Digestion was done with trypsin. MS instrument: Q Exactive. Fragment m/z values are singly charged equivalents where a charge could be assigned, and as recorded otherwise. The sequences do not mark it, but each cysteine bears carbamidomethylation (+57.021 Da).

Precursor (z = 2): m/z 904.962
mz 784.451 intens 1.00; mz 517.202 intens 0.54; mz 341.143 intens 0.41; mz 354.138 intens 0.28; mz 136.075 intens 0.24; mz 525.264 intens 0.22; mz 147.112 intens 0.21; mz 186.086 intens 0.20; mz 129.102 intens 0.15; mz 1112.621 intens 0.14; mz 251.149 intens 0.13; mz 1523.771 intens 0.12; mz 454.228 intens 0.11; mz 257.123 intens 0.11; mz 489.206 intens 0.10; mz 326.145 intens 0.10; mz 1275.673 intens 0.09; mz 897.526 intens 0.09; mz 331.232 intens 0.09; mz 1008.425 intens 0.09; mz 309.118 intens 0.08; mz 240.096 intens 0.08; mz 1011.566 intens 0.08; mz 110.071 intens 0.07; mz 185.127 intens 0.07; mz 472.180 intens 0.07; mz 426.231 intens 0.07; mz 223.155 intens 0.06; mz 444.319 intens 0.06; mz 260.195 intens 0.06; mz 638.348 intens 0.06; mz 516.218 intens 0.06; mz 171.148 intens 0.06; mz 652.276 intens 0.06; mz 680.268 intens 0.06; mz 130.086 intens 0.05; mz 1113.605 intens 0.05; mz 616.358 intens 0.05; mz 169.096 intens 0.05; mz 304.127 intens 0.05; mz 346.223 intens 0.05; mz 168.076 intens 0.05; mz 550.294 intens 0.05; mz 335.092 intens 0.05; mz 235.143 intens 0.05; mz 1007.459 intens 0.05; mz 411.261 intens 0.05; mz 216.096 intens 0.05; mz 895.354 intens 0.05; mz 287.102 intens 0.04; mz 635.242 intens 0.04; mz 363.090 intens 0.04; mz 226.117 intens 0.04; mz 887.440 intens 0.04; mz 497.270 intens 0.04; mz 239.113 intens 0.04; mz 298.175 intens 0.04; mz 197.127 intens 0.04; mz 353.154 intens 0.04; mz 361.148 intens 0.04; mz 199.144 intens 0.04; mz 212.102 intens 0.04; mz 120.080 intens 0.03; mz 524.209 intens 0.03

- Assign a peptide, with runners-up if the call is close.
  QGANYYTDIPAGNIAIK
Estimated confidence: very high, 99%

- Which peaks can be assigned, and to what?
  129.102 y1-H2O, 130.086 y1-NH3, 136.075 Imm-Y, 147.112 y1, 168.076 b2-H2O, 186.086 b2, 226.117 PAG internal, 239.113 b3-H2O, 240.096 b3-NH3, 257.123 b3, 260.195 y2, 331.232 y3, 353.154 b4-H2O, 354.138 b4-NH3, 444.319 y4, 516.218 b5-H2O, 517.202 b5-NH3, 638.348 y12(2+), 680.268 b6-NH3, 895.354 b8-H2O, 1008.425 b9-H2O, 1011.566 y10, 1112.621 y11, 1275.673 y12

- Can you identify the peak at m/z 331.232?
  m/z 331.232 is due to y3, that is, the last 3 residues (AIK), charge 1+.

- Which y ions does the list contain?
  y1, y2, y3, y4, y10, y11 and y12.